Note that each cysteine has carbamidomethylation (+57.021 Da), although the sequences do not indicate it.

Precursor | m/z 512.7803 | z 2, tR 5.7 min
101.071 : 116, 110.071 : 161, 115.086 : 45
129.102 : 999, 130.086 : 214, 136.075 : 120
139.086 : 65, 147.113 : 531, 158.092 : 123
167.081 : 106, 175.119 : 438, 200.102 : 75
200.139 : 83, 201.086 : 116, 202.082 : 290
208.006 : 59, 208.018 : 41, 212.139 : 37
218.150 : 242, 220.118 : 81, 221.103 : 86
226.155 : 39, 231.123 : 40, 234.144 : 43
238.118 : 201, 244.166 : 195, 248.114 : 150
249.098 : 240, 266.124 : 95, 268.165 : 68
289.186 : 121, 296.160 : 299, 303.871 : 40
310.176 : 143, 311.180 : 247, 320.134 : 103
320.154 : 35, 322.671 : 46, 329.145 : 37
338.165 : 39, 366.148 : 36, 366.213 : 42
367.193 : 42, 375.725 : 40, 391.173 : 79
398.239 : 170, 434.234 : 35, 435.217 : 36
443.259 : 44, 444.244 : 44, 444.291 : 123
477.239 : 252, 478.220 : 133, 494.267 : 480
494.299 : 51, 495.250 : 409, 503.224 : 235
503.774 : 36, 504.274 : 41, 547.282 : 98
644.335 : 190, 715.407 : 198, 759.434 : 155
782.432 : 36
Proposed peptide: QHAALAAQSK [90%]
Formula: C43H73N15O14
Intensity explained: 32%
Cleavages seen: 4 of 9
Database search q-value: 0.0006
Protein: Actin-binding LIM protein 1 (ABLIM1, O14639)
Order not shown by the fragments: Q1-H2, A3-L5, A6-Q8
Assignments: {"101.071": "a1", "110.071": "Imm-H", "129.102": "y1-18", "130.086": "y1-17", "147.113": "y1", "234.144": "y2", "248.114": "b2-18", "249.098": "b2-17", "266.124": "b2", "320.134": "b3-17", "391.173": "b4-17", "503.774": "precursor-18^2", "504.274": "y5", "759.434": "y8"}

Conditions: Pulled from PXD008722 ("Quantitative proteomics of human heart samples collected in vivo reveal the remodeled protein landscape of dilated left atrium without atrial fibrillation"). The sample material stems from Homo sapiens. The sample: material: right atrium biopsy; clinical group: mitral valve regurgitation; fraction: 3. Proteolytic enzyme: trypsin. The measurements used Q Exactive as the mass spectrometer and HCD for fragmentation.